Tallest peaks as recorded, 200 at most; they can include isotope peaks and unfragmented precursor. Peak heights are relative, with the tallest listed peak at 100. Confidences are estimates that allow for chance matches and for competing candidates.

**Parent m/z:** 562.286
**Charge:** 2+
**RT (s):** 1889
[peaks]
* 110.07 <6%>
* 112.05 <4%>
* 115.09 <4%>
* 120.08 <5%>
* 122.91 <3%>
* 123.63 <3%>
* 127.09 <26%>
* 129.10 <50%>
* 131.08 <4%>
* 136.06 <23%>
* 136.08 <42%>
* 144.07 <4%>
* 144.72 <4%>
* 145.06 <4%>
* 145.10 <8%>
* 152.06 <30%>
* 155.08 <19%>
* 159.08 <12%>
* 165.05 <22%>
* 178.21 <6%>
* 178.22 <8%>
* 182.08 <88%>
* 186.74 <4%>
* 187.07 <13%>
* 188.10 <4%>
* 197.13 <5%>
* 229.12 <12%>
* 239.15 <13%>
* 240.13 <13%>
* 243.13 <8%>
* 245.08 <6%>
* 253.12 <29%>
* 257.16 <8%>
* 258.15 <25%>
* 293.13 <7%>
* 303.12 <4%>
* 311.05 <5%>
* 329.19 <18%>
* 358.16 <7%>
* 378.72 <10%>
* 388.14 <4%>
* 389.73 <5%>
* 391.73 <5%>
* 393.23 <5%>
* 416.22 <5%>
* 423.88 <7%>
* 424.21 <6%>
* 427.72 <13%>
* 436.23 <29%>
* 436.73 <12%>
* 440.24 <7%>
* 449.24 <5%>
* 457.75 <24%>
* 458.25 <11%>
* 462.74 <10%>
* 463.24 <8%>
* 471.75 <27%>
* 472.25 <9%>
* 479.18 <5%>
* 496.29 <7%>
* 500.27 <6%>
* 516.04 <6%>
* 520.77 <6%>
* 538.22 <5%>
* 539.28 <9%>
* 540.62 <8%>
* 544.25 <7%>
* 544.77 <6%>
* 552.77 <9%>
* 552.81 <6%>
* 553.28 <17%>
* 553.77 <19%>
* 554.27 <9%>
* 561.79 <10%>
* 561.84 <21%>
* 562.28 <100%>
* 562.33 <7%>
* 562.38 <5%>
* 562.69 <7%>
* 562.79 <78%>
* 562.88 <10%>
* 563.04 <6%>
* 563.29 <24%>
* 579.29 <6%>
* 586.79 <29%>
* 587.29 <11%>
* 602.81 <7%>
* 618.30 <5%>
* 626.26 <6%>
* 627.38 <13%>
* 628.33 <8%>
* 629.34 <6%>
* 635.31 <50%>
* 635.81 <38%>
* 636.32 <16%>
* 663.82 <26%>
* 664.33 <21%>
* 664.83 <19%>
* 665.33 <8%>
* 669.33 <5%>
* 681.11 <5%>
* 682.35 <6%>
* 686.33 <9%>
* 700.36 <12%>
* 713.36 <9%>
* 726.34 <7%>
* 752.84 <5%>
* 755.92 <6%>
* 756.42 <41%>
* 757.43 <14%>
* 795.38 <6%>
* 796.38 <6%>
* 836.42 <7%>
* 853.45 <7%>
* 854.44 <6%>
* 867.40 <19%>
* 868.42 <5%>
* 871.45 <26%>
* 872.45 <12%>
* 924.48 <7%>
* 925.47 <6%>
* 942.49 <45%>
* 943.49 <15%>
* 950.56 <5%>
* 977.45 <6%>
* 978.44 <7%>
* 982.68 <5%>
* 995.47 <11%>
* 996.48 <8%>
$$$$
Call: KQKELEDAY (prob. 99%)
Modifications: none
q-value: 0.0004
Organism: Homo sapiens
Measured neutral mass: 1122.557 Da
Peak assignments:
182.08 y1 +Y
253.12 y2 +A
867.40 y7
995.47 y8 +Q
257.16 b2 +KQ
627.38 b5 +KEL
756.42 b6 +E
378.72 b6^2+
871.45 b7 +D
436.23 b7^2+
942.49 b8 +A
471.75 b8^2+
479.18 y4-H2O
977.45 y8-H2O
978.44 y8-NH3
239.15 b2-H2O
240.13 b2-NH3
496.29 b4-H2O
853.45 b7-H2O
427.72 b7-NH3^2+
924.48 b8-H2O
925.47 b8-NH3
462.74 b8-H2O^2+
553.28 precursor-H2O^2+
553.77 precursor-NH3^2+
562.28 precursor^2+
159.08 DA-CO internal
187.07 DA internal
243.13 EL internal
245.08 ED internal
258.15 KE internal
358.16 LED internal
500.27 KELE internal
136.08 Y immonium
436.73 b7^2+ 13C
463.24 b8-H2O^2+ 13C
472.25 b8^2+ 13C
554.27 precursor-NH3^2+ 13C
757.43 b6 13C
872.45 b7 13C
943.49 b8 13C
996.48 y8 13C

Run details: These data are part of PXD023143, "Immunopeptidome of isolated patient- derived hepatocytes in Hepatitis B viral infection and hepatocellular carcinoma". Sample species: Homo sapiens. Sample conditions: extract: HLA-I bound peptides (immunoprecipitation). Sample preparation did not include digestion with a protease. MS2 spectra: HCD, acquired on Orbitrap Fusion Lumos.